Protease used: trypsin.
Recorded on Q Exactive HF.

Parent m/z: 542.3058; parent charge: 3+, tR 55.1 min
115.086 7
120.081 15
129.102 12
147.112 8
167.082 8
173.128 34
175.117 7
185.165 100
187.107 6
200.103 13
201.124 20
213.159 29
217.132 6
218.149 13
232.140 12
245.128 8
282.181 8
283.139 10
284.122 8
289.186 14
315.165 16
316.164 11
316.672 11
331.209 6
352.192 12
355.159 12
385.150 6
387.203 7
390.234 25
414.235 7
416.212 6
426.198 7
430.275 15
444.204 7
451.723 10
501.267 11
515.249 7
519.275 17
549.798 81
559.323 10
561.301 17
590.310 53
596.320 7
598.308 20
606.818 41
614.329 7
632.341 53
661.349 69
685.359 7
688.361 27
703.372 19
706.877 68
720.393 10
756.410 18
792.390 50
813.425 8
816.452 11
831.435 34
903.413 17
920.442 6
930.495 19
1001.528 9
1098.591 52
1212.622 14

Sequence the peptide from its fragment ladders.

Since the precursor at m/z 542.3058 has charge 3+, its neutral mass is 1623.896 Da.

The y series goes from the C-terminus, and its starting value is water plus a proton (19.018):
y1 175.117: +156.099 = R
y2 232.140: +57.023 = G
y3 331.209: +99.069 = V
y4 430.275: +99.066 = V
y5 559.323: +129.048 = E
y6 688.361: +129.038 = E
y7 816.452: +128.091 = K
y8 930.495: +114.043 = N
y9 1001.528: +71.033 = A
y10 1098.591: +97.063 = P
y11 1212.622: +114.031 = N
Final y -> MH+: 412.28 = a stretch of undetermined residues

So far the sequence reads <412.28>NPANKEEVVGR, with masses in place of the unread parts.

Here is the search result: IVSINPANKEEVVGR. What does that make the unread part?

IVSI weighs 412.269, for the gap of 412.28.
The whole peptide comes to 1623.894 Da, against 1623.896 measured.

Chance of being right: 99%
Fragment ions:
  175.117 y1
  232.140 y2
  331.209 y3
  430.275 y4
  559.323 y5
  688.361 y6
  816.452 y7
  930.495 y8
  1001.528 y9
  501.267 y9++
  1098.591 y10
  549.798 y10++
  1212.622 y11
  606.818 y11++
  706.877 y13++
  756.410 y14++
  213.159 b2
  598.308 b11++
  282.181 b3-H2O
  185.165 a2
  173.128 SI-CO internal
  187.107 VS internal
  201.124 SI internal
  283.139 NPA internal
  315.165 SIN internal
  414.235 VSIN internal